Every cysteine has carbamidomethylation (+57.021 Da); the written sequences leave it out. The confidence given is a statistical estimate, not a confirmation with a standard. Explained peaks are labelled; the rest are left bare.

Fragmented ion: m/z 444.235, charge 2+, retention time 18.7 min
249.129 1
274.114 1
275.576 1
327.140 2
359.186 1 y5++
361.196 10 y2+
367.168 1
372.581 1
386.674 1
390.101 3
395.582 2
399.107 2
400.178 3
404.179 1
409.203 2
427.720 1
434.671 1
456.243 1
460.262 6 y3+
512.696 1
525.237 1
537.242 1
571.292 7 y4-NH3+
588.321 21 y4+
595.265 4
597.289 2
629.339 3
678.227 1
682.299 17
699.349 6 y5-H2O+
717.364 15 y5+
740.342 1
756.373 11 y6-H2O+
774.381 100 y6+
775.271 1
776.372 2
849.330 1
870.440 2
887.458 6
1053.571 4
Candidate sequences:
#1 LGEQVWR (99%)
Calculated mass: 886.4661 Da | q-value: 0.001 | Source protein: NAD(P)-binding protein (PDIGIT_LOCUS1627, A0A9W4U3S2) | Species: Periconia digitata | Neutral mass: 886.455 Da | Residues the ladder does not order: W6-R7

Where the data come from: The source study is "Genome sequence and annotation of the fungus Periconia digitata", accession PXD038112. Sample species: Periconia digitata. Conditions of this sample: strain: Y3 (CNCM I-4278); material: mycelium. The proteins were cleaved with trypsin. The measurements were made on timsTOF Pro.